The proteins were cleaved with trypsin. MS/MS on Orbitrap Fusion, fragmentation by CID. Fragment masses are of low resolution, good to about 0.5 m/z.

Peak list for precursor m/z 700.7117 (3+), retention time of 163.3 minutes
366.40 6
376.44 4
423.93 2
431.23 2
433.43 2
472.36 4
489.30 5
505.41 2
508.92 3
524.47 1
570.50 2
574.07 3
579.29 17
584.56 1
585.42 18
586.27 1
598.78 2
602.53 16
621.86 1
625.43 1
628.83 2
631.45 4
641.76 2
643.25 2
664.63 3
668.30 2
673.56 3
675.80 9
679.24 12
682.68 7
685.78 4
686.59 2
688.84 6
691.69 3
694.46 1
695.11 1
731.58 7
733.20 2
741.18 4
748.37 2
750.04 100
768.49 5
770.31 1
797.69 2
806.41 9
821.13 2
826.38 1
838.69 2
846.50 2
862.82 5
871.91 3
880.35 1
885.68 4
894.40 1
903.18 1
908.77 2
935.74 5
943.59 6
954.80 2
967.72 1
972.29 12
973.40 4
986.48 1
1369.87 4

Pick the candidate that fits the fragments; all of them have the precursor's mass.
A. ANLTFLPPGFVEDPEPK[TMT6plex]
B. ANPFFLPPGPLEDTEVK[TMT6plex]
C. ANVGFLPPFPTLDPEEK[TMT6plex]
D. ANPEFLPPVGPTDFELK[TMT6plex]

Candidate C.

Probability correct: 0.99
Ion assignments:
* 750.04 = y11²⁺
* 585.42 = b6-NH3
* 579.29 = y8²⁺
* 602.53 = b6
* 806.41 = y12²⁺
* 731.58 = y4
* 943.59 = b9
* 366.40 = y4²⁺
* 489.30 = b5
* 376.44 = y1
* 1369.87 = b13
* 741.18 = y11-H2O²⁺
* 505.41 = y2
* 586.27 = b6-NH3 isotope